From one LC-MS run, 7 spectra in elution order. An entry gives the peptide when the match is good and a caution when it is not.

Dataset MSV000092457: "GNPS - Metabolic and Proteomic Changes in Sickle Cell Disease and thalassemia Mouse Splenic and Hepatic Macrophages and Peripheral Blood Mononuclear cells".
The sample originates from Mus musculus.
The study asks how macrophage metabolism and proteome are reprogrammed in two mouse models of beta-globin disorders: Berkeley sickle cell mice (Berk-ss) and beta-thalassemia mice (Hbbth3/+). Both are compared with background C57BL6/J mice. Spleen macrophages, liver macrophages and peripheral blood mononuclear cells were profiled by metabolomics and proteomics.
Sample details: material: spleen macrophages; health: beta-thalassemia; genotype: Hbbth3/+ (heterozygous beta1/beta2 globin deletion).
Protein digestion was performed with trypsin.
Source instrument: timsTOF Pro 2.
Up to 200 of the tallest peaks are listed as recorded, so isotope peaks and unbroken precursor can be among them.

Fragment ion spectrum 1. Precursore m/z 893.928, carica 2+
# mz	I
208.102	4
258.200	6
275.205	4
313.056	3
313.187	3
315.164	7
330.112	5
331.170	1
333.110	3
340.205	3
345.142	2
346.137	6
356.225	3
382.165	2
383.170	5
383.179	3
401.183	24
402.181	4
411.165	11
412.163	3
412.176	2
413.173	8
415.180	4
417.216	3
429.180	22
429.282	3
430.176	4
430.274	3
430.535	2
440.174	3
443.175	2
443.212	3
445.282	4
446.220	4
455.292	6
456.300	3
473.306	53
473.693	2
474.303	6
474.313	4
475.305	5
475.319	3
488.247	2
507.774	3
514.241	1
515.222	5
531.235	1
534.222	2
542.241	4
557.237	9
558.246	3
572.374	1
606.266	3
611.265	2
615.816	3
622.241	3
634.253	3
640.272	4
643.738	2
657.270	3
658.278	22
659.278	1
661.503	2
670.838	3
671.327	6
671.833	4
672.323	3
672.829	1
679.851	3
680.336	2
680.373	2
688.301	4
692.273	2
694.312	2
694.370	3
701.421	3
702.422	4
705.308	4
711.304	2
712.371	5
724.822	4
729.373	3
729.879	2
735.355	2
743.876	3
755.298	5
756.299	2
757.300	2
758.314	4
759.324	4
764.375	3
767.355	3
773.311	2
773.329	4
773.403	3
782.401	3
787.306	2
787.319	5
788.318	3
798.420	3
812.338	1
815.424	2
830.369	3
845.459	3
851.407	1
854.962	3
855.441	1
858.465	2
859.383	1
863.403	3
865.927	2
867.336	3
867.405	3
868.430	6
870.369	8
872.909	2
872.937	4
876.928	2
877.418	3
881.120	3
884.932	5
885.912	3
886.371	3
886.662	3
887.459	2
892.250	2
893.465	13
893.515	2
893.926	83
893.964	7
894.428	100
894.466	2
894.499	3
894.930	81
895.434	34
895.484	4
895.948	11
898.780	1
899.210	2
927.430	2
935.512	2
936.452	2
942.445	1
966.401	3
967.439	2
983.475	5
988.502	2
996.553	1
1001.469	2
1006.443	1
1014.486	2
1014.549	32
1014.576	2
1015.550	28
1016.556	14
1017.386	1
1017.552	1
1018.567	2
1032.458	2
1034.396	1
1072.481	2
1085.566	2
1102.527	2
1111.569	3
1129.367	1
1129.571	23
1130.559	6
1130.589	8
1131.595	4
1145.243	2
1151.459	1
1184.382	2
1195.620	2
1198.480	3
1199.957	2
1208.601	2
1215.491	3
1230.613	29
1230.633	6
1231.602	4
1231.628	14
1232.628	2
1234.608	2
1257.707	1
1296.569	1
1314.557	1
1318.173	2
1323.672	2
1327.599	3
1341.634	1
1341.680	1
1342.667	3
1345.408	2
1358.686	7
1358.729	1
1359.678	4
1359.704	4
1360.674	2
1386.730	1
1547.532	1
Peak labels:
275.205  y2+
315.164  int SVQ
330.112  b3+
345.142  int QTD
401.183  a4+
411.165  b4-H2O+
415.180  int TDPT
429.180  b4+
443.175  int PTDE
455.292  y4-H2O+
473.306  y4+
474.313  y4+ isotope
507.774  y9++
557.237  b5+
572.374  y5+
615.816  y11++
640.272  b6-H2O+
658.278  b6+
659.278  b6+ isotope
670.838  y12-H2O++
671.327  y12-NH3++
671.833  y12-NH3++ isotope
679.851  y12++
701.421  y6+
729.373  y13++
729.879  y13++ isotope
755.298  b7-H2O+
756.299  b7-H2O+ isotope
757.300  b7-H2O+ 2nd isotope
764.375  y14-NH3++
773.329  b7+
798.420  y7-H2O+
870.369  b8+
884.932  parent-H2O++
893.926  parent++
894.428  parent++ isotope
894.930  parent++ 2nd isotope
895.434  parent++ 3rd isotope
996.553  y9-H2O+
1014.549  y9+
1015.550  y9+ isotope
1016.556  y9+ 2nd isotope
1017.552  y9+ 3rd isotope
1111.569  y10-H2O+
1129.571  y10+
1198.480  b11-NH3+
1215.491  b11+
1230.613  y11+
1314.557  b12+
1341.634  y12-NH3+
1358.686  y12+
1359.678  y12+ isotope
1360.674  y12+ 2nd isotope
Match: C[Pyro-carbamidomethyl]VSVQTDPTDEVPTKK 0.70

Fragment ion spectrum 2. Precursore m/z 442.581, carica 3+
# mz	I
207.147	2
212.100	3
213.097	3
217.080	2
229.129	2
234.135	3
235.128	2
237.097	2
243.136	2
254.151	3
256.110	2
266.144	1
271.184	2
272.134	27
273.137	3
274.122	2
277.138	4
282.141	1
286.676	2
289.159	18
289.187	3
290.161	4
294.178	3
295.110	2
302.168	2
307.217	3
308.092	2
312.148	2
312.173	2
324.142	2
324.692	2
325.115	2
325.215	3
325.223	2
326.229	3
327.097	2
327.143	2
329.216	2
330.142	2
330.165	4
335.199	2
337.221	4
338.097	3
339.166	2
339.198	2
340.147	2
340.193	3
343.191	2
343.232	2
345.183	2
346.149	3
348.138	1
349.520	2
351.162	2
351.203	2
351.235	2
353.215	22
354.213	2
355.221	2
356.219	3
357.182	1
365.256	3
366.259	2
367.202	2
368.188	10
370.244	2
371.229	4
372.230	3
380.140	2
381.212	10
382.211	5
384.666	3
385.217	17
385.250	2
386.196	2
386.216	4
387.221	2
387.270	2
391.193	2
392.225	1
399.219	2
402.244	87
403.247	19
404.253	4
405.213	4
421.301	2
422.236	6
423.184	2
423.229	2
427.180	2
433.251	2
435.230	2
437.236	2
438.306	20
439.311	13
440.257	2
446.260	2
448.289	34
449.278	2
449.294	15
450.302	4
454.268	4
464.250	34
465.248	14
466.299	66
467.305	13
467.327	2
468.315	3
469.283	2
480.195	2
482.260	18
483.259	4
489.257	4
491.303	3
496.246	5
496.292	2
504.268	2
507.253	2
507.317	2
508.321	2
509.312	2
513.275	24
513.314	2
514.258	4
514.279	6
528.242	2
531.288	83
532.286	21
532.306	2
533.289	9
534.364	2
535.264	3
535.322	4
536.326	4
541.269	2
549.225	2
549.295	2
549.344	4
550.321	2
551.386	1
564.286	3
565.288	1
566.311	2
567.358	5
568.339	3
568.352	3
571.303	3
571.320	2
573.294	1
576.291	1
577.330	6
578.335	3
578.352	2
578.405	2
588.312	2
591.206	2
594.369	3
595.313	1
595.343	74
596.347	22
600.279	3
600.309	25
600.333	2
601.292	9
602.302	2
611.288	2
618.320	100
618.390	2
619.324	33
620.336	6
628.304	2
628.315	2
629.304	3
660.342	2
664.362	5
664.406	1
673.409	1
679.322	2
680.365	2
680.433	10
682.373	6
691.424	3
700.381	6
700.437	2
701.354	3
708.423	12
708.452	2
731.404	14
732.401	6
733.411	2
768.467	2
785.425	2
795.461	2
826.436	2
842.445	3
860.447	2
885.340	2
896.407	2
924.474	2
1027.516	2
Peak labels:
217.080  int SE
266.144  y4++
272.134  y2-NH3+
273.137  y2-NH3+ isotope
289.159  y2+
290.161  y2+ isotope
325.223  a3+
330.165  int EIS
353.215  b3+
356.219  int IEI
371.229  int KIE
385.217  y3-NH3+
402.244  y3+
403.247  y3+ isotope
404.253  y3+ 2nd isotope
438.306  a4+
448.289  b4-H2O+
449.278  b4-NH3+
449.294  b4-H2O+ isotope
450.302  b4-H2O+ 2nd isotope
466.299  b4+
467.305  b4+ isotope
513.275  y4-H2O+
514.258  y4-NH3+
514.279  y4-H2O+ isotope
531.288  y4+
577.330  b5-H2O+
578.335  b5-H2O+ isotope
595.343  b5+
596.347  b5+ isotope
600.309  y5-H2O+
601.292  y5-NH3+
618.320  y5+
619.324  y5+ isotope
680.433  a6+
708.423  b6+
731.404  y6+
732.401  y6+ isotope
733.411  y6+ 2nd isotope
795.461  b7+
842.445  y7-H2O+
860.447  y7+
Match: E[Dehydrated]IKIEISELNR 0.45 or EIKIE[Dehydrated]ISELNR 0.25

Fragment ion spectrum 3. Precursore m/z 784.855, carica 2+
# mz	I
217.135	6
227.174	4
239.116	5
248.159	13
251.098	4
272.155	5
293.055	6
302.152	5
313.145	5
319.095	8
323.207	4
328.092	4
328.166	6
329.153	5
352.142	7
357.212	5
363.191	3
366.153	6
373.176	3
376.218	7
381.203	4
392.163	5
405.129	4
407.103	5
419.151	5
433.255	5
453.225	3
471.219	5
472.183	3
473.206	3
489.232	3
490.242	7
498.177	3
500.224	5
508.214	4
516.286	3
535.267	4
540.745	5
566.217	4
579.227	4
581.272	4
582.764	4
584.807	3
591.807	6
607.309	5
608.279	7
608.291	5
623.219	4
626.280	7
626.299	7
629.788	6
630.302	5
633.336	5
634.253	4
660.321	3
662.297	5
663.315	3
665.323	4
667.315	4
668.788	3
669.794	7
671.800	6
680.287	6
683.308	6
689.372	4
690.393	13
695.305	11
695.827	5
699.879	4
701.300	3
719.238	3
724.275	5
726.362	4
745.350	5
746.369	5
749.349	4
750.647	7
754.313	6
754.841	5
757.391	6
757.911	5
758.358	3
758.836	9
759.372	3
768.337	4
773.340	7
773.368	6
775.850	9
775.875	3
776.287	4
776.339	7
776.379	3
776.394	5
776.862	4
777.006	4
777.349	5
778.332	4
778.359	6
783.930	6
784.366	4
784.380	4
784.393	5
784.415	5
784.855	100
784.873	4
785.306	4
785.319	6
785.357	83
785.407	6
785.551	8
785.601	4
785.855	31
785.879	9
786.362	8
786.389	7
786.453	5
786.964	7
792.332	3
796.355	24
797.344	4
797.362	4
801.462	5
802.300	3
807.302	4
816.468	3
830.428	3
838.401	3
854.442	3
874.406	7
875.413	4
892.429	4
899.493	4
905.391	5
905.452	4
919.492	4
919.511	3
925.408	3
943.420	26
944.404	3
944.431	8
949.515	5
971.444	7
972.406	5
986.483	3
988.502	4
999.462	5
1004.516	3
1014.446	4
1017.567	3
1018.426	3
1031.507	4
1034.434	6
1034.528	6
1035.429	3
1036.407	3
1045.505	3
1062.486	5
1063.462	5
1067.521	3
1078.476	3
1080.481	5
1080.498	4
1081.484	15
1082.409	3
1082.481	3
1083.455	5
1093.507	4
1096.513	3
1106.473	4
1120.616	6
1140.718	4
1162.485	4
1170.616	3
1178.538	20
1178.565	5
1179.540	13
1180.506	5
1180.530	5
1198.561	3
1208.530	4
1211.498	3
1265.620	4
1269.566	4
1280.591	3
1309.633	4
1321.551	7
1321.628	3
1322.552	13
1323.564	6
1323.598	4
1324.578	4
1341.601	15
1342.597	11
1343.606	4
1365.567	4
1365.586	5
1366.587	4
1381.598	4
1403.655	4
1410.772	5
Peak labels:
248.159  y2+
363.191  y3+
471.219  b4-H2O+
489.232  b4+
535.267  y5+
540.745  y9++
582.764  y10-NH3++
608.279  b5-H2O+
626.299  b5+
695.305  y6+
773.368  b6+
775.850  parent-H2O++
776.339  parent-NH3++
778.332  y7-H2O+
784.855  parent++
796.355  y7+
797.362  y7+ isotope
874.406  b7+
875.413  b7+ isotope
925.408  y8-H2O+
943.420  y8+
944.431  y8+ isotope
1034.434  b8+
1035.429  b8+ isotope
1062.486  y9-H2O+
1063.462  y9-NH3+
1080.481  y9+
1321.551  b11+
Match: [Glu->pyro-Glu]-EIYTHFTC[Carbamidomethyl]ATDTK 0.65

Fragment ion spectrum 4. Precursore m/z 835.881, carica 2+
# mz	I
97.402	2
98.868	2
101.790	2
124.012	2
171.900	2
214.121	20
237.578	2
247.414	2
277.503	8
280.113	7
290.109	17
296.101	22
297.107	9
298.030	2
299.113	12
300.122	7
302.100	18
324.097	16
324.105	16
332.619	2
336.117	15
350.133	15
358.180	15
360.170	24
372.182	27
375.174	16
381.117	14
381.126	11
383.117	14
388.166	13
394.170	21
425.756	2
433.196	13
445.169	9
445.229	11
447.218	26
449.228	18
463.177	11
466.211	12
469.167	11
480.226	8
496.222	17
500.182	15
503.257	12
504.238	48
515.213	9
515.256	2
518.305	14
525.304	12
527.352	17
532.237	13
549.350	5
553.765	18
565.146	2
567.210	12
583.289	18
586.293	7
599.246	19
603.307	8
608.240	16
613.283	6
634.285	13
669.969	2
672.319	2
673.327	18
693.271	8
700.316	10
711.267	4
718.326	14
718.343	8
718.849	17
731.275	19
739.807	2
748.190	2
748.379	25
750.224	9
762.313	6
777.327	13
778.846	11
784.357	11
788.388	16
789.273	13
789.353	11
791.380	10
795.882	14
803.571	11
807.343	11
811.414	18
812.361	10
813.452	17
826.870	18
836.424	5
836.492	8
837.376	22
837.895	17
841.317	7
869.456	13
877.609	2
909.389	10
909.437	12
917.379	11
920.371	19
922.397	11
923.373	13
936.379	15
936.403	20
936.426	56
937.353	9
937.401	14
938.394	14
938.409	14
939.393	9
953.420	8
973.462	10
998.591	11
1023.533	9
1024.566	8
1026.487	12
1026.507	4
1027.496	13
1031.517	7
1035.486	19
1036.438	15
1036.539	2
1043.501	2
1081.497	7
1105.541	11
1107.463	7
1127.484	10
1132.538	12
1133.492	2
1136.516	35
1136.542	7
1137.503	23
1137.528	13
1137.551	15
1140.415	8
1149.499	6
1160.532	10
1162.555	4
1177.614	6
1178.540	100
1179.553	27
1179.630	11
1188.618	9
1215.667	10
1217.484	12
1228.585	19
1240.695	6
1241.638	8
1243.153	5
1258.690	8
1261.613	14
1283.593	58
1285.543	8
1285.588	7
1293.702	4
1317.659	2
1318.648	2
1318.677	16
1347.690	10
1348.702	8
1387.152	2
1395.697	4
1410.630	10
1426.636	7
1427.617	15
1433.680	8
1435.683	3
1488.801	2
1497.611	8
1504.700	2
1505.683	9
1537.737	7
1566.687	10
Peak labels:
360.170  a3+
372.182  y3-H2O+
388.166  b3+
447.218  y4+
504.238  y5+
603.307  y6+
700.316  y7-H2O+
718.326  y7+
778.846  y13++
826.870  parent-H2O++
936.379  b7-NH3+
936.403  y8+
937.401  y8+ isotope
938.409  y8+ 2nd isotope
953.420  b7+
1035.486  y9+
1136.516  y10+
1137.528  y10+ isotope
1149.499  b9-H2O+
1283.593  y11+
Match: NIC[Carbamidomethyl]FTVW[Dioxidation]DVGGQDK 0.90
Calculated mass: 1669.7406 Da; Bonds covered: 9 of 13

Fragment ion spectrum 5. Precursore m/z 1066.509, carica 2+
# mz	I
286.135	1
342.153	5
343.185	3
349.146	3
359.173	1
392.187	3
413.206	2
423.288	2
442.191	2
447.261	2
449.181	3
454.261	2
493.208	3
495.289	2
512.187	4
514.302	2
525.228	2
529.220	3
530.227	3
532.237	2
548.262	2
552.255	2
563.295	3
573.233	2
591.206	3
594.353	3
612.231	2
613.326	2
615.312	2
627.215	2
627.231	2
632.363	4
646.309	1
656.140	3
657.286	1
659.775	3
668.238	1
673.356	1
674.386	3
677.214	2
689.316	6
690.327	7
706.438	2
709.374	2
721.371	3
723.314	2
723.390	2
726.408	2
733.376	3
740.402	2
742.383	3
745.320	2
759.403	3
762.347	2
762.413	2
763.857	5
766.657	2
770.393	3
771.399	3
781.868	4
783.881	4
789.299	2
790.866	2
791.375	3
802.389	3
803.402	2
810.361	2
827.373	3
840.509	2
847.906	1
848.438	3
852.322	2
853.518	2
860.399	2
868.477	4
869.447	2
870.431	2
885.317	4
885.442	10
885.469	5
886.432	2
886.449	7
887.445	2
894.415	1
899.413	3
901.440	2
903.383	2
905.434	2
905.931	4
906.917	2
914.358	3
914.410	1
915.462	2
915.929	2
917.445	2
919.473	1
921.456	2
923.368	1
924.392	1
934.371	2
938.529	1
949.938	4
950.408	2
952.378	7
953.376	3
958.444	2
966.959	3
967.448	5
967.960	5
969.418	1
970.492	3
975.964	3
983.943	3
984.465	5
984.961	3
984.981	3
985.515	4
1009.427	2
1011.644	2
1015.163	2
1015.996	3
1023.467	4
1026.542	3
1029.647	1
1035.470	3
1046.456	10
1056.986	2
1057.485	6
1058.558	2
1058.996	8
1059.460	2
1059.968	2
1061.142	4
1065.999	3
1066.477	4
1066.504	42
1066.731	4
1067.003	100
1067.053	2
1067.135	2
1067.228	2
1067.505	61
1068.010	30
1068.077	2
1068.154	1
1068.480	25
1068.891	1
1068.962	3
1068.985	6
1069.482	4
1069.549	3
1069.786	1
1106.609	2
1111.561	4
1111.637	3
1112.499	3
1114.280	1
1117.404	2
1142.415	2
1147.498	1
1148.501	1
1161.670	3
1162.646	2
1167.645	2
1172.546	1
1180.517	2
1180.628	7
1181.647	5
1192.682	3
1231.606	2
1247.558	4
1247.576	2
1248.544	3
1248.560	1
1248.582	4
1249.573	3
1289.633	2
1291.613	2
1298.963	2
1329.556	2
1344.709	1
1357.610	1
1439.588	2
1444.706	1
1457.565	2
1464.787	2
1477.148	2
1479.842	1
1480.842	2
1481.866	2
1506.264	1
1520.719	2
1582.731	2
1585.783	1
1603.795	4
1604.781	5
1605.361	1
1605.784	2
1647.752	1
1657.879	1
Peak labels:
442.191  b4+
512.187  b5-NH3+
529.220  b5+
552.255  y5+
689.316  y6+
770.393  y7-H2O+
781.868  b14-H2O++
789.299  b7+
790.866  b14++
802.389  y14++
885.442  y8+
886.449  y8+ isotope
887.445  y8+ 2nd isotope
894.415  y16-H2O++
934.371  b8-H2O+
952.378  b8+
953.376  b8+ isotope
958.444  y17-H2O++
967.448  y17++
983.943  b18++
1015.996  y18++
1057.485  parent-H2O++
1066.504  parent++
1067.003  parent++ isotope
1180.628  y11+
1247.558  b11+
1248.560  b11+ isotope
1585.783  y14-H2O+
1603.795  y14+
Match: TPQDSP[Oxidation]M[Oxidation]YPVVPVHLDGTF 0.40

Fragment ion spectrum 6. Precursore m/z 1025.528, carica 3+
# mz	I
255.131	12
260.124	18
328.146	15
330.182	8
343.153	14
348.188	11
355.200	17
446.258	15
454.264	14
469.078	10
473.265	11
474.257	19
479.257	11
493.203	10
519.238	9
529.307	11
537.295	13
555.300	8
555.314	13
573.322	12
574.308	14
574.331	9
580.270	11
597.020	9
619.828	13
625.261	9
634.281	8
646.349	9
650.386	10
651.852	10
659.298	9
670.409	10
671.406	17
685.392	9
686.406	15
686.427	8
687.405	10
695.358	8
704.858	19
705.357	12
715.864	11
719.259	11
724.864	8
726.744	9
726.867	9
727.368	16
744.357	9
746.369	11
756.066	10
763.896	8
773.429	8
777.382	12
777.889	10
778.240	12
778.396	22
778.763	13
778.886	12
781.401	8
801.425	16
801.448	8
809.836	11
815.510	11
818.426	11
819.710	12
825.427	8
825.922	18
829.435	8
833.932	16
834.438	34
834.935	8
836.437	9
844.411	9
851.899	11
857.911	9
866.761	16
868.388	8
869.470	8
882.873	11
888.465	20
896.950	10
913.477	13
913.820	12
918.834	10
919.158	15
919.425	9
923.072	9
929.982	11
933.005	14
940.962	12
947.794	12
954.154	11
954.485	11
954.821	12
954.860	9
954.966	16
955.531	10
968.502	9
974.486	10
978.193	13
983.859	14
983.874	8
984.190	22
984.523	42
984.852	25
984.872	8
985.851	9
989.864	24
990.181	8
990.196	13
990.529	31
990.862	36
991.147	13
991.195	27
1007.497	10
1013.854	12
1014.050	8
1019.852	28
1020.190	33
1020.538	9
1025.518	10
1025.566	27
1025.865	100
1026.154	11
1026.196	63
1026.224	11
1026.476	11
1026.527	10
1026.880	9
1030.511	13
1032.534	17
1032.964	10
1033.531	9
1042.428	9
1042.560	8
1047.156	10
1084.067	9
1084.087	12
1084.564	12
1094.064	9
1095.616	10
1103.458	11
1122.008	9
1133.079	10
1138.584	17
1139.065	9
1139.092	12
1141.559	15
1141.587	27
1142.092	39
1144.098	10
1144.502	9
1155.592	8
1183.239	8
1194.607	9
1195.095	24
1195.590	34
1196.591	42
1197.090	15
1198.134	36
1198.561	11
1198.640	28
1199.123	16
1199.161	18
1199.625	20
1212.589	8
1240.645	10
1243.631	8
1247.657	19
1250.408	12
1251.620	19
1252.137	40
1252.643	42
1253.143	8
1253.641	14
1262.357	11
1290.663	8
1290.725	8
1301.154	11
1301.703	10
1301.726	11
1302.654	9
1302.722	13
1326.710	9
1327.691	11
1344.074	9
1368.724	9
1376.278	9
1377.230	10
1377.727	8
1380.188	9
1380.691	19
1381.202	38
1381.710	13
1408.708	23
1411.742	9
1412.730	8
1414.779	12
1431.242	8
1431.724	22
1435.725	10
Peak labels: none
Match: unidentified

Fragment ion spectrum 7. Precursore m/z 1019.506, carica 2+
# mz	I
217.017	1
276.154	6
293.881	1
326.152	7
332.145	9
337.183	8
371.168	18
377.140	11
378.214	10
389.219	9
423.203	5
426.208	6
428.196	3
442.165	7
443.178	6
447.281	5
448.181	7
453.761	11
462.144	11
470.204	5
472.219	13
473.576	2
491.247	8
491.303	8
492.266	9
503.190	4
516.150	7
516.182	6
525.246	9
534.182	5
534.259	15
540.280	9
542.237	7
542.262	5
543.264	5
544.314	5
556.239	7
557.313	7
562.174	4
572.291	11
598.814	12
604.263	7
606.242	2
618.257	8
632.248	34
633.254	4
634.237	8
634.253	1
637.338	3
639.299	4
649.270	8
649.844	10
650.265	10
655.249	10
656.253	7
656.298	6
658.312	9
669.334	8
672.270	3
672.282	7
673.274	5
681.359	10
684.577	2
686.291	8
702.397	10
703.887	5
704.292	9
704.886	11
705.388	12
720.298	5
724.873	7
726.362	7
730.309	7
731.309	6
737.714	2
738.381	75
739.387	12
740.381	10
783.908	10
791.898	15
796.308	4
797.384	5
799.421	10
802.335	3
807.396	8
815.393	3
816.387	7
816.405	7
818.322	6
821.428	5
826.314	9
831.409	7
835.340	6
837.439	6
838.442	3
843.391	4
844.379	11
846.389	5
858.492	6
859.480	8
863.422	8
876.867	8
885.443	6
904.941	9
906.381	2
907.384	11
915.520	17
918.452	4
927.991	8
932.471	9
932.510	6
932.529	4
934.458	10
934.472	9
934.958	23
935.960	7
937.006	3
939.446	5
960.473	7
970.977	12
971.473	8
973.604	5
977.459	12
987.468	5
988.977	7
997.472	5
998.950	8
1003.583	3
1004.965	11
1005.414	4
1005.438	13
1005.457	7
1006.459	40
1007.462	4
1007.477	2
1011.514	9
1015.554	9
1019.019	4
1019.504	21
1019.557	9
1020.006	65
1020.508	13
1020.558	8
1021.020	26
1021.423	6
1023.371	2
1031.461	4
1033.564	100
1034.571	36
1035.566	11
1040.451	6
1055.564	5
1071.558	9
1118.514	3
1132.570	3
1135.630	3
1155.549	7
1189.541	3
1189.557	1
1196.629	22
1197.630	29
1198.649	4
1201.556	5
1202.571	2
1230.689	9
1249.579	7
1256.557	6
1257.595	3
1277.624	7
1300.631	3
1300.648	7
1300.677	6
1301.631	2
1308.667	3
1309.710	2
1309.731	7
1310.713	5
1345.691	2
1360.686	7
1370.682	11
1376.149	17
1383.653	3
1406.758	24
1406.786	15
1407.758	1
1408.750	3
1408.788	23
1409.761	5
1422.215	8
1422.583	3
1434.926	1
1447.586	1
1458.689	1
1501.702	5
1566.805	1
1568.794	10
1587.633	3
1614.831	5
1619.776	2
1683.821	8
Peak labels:
462.144  int WDC[Carbamidomethyl]
472.219  b4+
542.262  y5+
598.814  y11++
632.248  b5+
633.254  b5+ isotope
634.253  b5+ 2nd isotope
703.887  y13++
738.381  y7+
739.387  y7+ isotope
783.908  y14++
837.439  y8+
838.442  y8+ isotope
934.458  y16++
977.459  a8+
1005.438  b8+
1015.554  y10-H2O+
1019.504  parent++
1033.564  y10+
1034.571  y10+ isotope
1035.566  y10+ 2nd isotope
1196.629  y11+
1197.630  y11+ isotope
1201.556  b10+
1300.648  b11+
1309.731  y12+
1406.758  y13+
1407.758  y13+ isotope
1566.805  y14+
Match: VAWDC[Carbamidomethyl]PIYPVVPVHLDGT 0.90
Calculated mass: 2037.0030 Da; Bonds covered: 9 of 17; Cleavage: one end was not made by the enzyme